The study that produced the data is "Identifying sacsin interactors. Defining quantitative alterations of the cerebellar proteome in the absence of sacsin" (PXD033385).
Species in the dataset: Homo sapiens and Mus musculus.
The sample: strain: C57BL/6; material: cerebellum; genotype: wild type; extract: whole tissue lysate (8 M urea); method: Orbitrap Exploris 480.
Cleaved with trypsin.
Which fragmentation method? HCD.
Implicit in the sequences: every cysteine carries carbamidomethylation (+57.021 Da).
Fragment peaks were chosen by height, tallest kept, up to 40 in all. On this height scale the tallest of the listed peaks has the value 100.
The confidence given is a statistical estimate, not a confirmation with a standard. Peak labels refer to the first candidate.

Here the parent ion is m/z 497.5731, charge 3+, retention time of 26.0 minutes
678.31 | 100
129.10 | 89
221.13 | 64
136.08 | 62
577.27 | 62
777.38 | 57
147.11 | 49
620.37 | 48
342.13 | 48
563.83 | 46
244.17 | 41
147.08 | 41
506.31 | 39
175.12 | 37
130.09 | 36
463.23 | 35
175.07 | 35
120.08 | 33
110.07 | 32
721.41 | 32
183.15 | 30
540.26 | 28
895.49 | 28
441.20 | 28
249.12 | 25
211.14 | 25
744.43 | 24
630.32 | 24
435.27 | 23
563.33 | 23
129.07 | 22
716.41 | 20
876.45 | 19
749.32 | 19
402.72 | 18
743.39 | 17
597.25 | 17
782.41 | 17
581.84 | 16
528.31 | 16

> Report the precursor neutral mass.
Subtract 1.00728 from the m/z and multiply the result by 3: 1489.697 Da.

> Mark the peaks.
ion	m/z
y6	678.31
y5	577.27
y7	777.38
int. PED	342.13
a2	147.08
y1	175.12
y4	463.23
b2	175.07
int. PEDVV	540.26
int. PEDV	441.20
y8	876.45
b6-H2O	597.25

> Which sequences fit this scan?
- SSPEDVVVTNSSNR, near certain, 99%

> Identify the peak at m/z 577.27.
Peak at m/z 577.27, assigned y5: the last 5 residues (NSSNR), charge 1+.